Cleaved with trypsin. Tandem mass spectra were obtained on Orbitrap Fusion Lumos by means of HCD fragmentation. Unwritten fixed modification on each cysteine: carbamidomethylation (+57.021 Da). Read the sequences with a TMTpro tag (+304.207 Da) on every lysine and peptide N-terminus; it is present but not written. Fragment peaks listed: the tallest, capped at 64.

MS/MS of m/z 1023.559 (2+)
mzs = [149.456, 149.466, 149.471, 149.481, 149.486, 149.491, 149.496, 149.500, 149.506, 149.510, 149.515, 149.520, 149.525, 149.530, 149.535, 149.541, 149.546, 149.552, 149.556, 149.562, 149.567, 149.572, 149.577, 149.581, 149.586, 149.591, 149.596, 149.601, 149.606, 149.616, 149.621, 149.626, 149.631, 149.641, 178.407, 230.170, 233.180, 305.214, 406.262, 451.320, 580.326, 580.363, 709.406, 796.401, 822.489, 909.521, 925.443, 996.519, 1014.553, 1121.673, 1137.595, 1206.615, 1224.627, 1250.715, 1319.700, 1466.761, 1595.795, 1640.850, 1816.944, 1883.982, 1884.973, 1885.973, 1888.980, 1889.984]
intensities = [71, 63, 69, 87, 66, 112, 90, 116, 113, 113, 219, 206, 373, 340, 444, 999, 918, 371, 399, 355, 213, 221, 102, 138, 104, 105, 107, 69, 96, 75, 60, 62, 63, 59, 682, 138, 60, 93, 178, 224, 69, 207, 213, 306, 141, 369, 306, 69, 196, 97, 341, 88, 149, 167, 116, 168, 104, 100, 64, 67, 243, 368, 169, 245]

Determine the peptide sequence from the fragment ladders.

The precursor has m/z 1023.559 and charge 2+, which gives a neutral mass of 2045.103 Da.

y ladder, read from the C-terminal end, beginning with water plus a proton (19.018):
y1 451.320: +432.302 = K(+304.21)
y2 580.363: +129.043 = E
y3 709.406: +129.043 = E
y4 822.489: +113.083 = L/I
y5 909.521: +87.032 = S
y7 1121.673: +212.152 = possibly L/I + V
y8 1250.715: +129.042 = E
y? 1640.850: +390.135 = an unresolved gap
Spacing between the final y ion and MH+: 405.26 = T with the terminal +304.21

b series, N-terminal end first, starting from the mass of a proton (1.007):
b1 406.262: +405.255 = T with the terminal +304.21
b3 580.326: +174.064 = maybe S + S
b5 796.401: +216.075 = possibly D + T, or E + S
b6 925.443: +129.042 = E
b8 1137.595: +212.152 = possibly L/I + V
b9 1224.627: +87.032 = S
b11 1466.761: +242.134 = possibly E + L/I
b12 1595.795: +129.034 = E
Remaining mass between the last b ion and MH+ - H2O: 432.31 = K(+304.21)

Combined: T<gap 174.064><gap 216.075>E<gap 212.152>SLEEK. These steps give only the mass of each gap. Each L may be isoleucine.

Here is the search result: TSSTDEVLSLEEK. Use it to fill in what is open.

174.064 Da is SS, whose residues add up to 174.064.
216.075 Da is TD, whose residues add up to 216.075.
212.152 Da is VL, whose residues add up to 212.152.
Peptide mass: 2045.103 Da (calculated).

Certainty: almost certain, 99%
Marked peaks: 909.52 y5 | 1137.60 b8 | 796.40 b5 | 925.44 b6 | 451.32 y1 | 709.41 y3 | 580.36 y2 | 1014.55 p-H2O(2+) | 406.26 b1 | 1466.76 b11 | 1250.72 y8 | 1224.63 b9 | 822.49 y4 | 1319.70 b10-H2O | 1595.80 b12 | 1640.85 y12 | 1121.67 y7 | 305.21 whole tag | 1206.62 b9-H2O | 580.33 b3